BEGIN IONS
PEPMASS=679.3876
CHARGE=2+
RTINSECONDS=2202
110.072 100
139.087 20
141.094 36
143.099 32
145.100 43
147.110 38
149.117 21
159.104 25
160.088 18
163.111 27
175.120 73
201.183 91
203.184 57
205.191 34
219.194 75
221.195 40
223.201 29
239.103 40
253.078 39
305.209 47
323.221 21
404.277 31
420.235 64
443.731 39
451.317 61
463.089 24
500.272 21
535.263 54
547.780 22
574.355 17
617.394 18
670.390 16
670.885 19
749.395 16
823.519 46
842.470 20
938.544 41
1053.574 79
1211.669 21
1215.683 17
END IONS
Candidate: [iTRAQ8plex]-DDITHILAR - 99%
Theoretical neutral mass: 1356.7668 Da; Mass error: -4.5 ppm; Explained intensity: 35%; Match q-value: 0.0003; Order taken from the database: I3-T4, L7-A8
Identified fragments: imm(H) 110.072; y1 175.120; cleaved tag 305.209; b1 420.235; b5^2 443.731; b6^2 500.272; b2 535.263; p-18^2 670.390; p-17^2 670.885; b4 749.395; y7 823.519; y8 938.544

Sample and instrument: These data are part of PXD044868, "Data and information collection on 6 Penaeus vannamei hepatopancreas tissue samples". The sample was prepared from Penaeus vannamei. Sample details: material: hepatopancreas; treatment: white spot syndrome virus infection; time: 12 h post infection. The protease here was trypsin. Which instrument? Q Exactive HF.